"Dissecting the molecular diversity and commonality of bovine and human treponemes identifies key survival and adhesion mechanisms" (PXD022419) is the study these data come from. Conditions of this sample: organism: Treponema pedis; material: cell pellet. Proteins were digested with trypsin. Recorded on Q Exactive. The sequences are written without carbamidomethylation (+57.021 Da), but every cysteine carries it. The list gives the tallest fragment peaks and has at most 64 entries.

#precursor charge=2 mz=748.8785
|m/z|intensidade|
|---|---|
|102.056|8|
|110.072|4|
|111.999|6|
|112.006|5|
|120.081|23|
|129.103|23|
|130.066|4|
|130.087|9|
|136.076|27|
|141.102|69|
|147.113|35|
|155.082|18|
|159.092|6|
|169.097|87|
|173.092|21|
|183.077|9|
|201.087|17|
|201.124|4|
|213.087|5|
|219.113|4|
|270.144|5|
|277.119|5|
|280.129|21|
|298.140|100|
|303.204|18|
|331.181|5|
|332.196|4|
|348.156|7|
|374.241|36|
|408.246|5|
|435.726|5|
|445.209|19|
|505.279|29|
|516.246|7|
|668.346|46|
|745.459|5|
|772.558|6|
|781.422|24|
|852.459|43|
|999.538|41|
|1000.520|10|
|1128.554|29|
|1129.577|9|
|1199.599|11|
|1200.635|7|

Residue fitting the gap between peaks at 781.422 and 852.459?
Difference 71.037, in line with alanine (A) (residue mass 71.037).

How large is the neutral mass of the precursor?
Subtract 1.00728 from the m/z and multiply the result by 2: 1495.742 Da.

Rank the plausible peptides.
EAPAEFALYMAGVK, probability 0.99

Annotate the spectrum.
298.14 → b3
169.10 → internal-AP
141.10 → internal-AP-CO
668.35 → y6
852.46 → y8
999.54 → y9
374.24 → y4
147.11 → y1
505.28 → y5
1128.55 → y10
136.08 → Imm-Y
781.42 → y7
129.10 → y1-H2O
120.08 → Imm-F
173.09 → a2
280.13 → b3-H2O
445.21 → internal-PAEF
303.20 → y3
201.09 → b2
1199.60 → y11
130.09 → y1-NH3
183.08 → b2-H2O
102.06 → a1
516.25 → internal-PAEFA
348.16 → internal-AEF
270.14 → a3
277.12 → internal-EF
332.20 → internal-FAL
219.11 → internal-FA

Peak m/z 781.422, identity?
The peak at m/z 781.422 comes from y7, that is, the last 7 residues (LYMAGVK), charge 1+.

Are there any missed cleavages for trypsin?
Zero.

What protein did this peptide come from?
Monosaccharide-transporting ATPase (TPE_2480, S5ZQL0, Treponema pedis), residues 524 to 537.

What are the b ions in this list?
b2 and b3.